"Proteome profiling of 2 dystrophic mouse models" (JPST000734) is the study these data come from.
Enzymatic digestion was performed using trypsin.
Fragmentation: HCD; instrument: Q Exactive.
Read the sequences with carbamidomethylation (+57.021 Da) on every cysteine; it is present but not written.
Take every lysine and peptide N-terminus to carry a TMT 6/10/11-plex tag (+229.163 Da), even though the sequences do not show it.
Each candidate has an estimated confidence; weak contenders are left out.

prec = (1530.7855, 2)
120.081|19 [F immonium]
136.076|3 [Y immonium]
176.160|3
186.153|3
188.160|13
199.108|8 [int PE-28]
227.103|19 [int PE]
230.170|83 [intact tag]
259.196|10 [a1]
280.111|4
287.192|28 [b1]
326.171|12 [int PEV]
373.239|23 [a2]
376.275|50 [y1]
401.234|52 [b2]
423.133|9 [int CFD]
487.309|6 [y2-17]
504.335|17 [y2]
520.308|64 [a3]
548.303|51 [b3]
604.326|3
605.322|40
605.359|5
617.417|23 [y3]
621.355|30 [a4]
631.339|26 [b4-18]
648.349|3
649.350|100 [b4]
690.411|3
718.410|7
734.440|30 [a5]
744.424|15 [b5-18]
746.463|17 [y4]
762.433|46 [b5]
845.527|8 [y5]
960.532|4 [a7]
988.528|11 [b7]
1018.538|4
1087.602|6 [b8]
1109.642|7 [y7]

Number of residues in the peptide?
Length: 22 residues.

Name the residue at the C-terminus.
Lysine, written K.

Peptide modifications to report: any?
None to report.

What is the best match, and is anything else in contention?
1. GNFTLPEVAECFDEITYVELQK (confidence 99%)